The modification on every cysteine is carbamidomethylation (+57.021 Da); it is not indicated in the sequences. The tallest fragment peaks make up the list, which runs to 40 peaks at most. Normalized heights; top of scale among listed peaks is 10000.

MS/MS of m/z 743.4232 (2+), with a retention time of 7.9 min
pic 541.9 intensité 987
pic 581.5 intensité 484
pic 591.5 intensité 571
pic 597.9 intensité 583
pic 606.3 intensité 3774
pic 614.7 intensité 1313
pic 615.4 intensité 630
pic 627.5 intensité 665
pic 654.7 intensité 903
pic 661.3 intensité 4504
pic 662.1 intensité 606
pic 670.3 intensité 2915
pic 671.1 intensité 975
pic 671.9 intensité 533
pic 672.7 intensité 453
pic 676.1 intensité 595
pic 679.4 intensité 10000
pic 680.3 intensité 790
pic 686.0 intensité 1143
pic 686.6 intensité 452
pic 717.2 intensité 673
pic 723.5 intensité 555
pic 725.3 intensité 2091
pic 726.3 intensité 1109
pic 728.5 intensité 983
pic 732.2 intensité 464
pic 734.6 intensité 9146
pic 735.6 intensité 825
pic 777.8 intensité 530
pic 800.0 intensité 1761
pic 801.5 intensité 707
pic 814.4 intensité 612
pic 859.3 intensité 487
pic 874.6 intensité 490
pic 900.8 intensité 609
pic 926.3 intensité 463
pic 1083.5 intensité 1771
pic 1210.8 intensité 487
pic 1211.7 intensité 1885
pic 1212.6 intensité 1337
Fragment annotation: 686.0: y5 | 814.4: y6 | 614.7: y11 2+ | 1083.5: b11 | 1211.7: b12 | 606.3: b12 2+ | 670.3: b13 2+ | 734.6: prec-H2O 2+ | 1212.6: b12 13C
Suggested sequence: SAVSGGGRKPWKQK
Estimated probability: 90%
PTMs: none; Calculated monoisotopic mass: 1484.8212 Da; Precursor error: +7.2 ppm; Share of listed intensity explained: 40%; Bonds covered: 6 of 13; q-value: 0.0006; Protein: Large ribosomal subunit protein uL4 (rplD, A0A2T5IP90); Location: 55-68; Taxon: Trichococcus patagoniensis; Observed mass: 1484.832 Da; Order not fixed by the main ion series: S1-V3, S4-R8, P10-W11

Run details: Sampled organism(s): Trichococcus patagoniensis. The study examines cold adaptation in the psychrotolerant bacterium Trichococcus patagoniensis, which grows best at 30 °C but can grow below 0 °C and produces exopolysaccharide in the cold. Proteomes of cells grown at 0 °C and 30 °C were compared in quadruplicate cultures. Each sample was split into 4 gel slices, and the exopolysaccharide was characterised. Sample details: strain: DSM 18806T; material: cells; treatment: growth at 0 °C; extract: French press lysate, in-gel tryptic digest; fraction: gel slice d. The digesting enzyme was trypsin. Instrument: LTQ Orbitrap; fragmentation: CID. Fragment m/z values are accurate only to about 0.5.